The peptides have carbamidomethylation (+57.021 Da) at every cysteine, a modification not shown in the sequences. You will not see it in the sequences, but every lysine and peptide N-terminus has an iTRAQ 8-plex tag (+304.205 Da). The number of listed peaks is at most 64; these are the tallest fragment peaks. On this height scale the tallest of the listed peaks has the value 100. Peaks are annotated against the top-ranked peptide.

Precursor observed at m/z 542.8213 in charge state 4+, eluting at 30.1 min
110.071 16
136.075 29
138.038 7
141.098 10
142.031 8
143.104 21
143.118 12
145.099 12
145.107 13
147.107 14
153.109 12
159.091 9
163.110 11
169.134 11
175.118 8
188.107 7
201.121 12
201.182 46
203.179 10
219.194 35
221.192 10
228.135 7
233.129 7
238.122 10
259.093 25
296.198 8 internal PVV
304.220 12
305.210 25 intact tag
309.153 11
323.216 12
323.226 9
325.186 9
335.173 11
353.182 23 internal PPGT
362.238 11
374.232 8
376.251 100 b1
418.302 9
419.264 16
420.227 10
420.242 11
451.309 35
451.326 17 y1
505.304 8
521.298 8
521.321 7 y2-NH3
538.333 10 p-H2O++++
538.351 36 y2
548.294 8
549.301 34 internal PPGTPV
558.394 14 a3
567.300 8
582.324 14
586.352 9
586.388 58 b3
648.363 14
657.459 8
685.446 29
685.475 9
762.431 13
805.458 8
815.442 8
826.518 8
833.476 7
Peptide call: APLVPPGTPVVNALSK
Confidence: very likely, 90%
Monoisotopic mass: 2167.3190 Da
Precursor error: -29.0 ppm
Share of listed intensity explained: 33%
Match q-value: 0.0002
Stretches of unproven order: P2-L3, V4-L14

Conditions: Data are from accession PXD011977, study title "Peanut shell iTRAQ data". Sample origin: Arachis hypogaea. The digest was prepared with trypsin. Note that the instrument was TripleTOF 5600.